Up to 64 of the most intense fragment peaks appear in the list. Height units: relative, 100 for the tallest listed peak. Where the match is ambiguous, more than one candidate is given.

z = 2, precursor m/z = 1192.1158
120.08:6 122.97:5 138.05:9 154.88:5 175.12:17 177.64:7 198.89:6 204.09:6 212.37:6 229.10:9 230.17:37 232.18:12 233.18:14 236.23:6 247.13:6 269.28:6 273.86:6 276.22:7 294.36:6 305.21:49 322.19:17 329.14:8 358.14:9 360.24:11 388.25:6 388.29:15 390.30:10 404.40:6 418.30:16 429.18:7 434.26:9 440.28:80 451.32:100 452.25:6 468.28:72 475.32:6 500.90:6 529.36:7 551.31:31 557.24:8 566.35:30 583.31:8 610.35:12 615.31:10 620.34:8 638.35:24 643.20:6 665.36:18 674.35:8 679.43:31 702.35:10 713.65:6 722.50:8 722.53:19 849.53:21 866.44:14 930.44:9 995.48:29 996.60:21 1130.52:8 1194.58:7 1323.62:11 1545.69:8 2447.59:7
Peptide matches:
  (+304.21)-YM(+15.99)SPMEAQEFGILDK(+304.21) (0.99)
Mods: a TMTpro tag on the N-terminus, oxidation on M2 and a TMTpro tag on K15
Chemical formula: C94[13C]14H169N19[15N]4O32S2
Mass error: +3.1 ppm
Bond coverage: 10 of 14
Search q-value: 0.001
From protein: ATP-dependent Clp protease proteolytic subunit (Clpp, A6KQT9)
Position in protein: 286-300
Order taken from the database: P4-M5, E6-A7, Q8-E9, G11-I12
Annotated peaks: 451.32 is y_1+, 440.28 is a_1+, 468.28 is b_1+, 305.21 is intact tag, 551.31 is b_2-CH4SO+, 679.43 is y_3+, 566.35 is y_2+, 995.48 is b_6-CH4SO+, 638.35 is b_3-CH4SO+, 996.60 is y_6+, 849.53 is y_5+, 866.44 is b_5-CH4SO+, 1323.62 is b_9-CH4SO+, 702.35 is b_3+, 615.31 is b_2+, 358.14 is internal-PME, 229.10 is internal-PM, 930.44 is b_5+, 674.35 is a_3+, 1130.52 is b_7+, 329.14 is internal-EAQ, 557.24 is internal-PMEAQ, 1194.58 is b_8-CH4SO+, 429.18 is internal-PMEA, 120.08 is imm. F

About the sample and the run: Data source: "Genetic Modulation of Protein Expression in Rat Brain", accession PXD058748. The sample was obtained from Rattus norvegicus. The sample: material: whole brain. Digest: trypsin. Note that the data were acquired on Orbitrap Fusion with HCD fragmentation.